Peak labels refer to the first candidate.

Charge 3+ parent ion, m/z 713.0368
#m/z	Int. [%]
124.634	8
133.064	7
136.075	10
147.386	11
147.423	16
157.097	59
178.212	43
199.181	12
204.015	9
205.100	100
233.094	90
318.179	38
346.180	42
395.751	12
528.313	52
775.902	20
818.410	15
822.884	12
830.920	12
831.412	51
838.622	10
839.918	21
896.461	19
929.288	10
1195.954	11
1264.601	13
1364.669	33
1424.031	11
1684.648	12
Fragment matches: y3 +GNK 318.179; y5 +PI 528.313; y12 1364.669; y14^2+ +SV 775.902; y15^2+ +Q 839.918; y16^2+ +L 896.461; b2 +TM 233.094; b3 +I 346.180; y15-H2O^2+ 830.920; y15-NH3^2+ 831.412; a2 205.100
Top candidate: TMILQSVDLEDHNLPIGNK
Confidence: fairly confident, 90%
Alternative assignments: none found
Calculated monoisotopic mass: 2136.0885 Da
Cleavages seen: 7 of 18
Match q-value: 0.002
From protein: Uncharacterized protein LOC113508998 (LOC113508998, A0A7E5X5J7)
Protein positions: 349-367
Organism: Trichoplusia ni
Cleavage: one end was not made by the enzyme
Residues the ladder does not order: T1-M2, S6-V7, D8-L14, P15-I16, G17-K19

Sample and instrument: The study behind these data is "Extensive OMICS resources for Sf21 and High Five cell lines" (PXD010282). The study covers Spodoptera frugiperda and Trichoplusia ni. Conditions of this sample: strain: High Five; material: cells; extract: tryptic peptides, high pH reversed-phase prefractionated; method: MaxQuant Andromeda peak list, HCD FTMS. The peptides come from proteins digested with trypsin. Charge deconvolution was applied to those fragments whose charge was readable.